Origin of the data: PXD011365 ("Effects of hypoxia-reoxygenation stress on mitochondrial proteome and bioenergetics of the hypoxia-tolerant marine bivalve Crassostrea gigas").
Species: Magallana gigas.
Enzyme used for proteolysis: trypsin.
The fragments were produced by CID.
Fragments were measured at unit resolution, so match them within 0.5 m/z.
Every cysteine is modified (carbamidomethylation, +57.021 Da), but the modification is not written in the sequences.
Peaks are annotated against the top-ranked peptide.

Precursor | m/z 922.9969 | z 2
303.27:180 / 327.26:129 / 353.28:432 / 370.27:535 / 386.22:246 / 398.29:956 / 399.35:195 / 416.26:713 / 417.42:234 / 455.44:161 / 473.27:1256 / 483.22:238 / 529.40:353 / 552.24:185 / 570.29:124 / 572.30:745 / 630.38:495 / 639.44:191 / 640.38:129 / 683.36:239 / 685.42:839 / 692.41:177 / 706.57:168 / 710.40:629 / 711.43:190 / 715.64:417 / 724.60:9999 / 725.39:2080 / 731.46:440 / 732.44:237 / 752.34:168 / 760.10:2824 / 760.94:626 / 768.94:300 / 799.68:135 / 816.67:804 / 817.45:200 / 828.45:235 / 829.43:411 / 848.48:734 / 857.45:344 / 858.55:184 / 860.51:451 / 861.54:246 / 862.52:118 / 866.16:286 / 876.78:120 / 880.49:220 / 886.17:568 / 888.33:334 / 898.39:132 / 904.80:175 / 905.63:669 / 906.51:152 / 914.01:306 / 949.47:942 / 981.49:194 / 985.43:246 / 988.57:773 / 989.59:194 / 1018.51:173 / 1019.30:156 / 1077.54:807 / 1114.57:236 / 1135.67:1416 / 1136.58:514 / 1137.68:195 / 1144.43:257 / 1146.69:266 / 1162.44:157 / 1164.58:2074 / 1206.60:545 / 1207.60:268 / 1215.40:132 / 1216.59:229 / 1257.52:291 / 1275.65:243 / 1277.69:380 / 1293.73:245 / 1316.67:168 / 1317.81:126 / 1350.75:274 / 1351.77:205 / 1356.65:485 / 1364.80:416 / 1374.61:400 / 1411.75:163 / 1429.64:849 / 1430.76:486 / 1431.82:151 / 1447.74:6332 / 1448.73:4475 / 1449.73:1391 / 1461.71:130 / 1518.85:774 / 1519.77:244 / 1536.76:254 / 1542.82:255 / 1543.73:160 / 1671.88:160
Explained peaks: none made
Top hit: unidentified
Precursor neutral mass: 1843.979 Da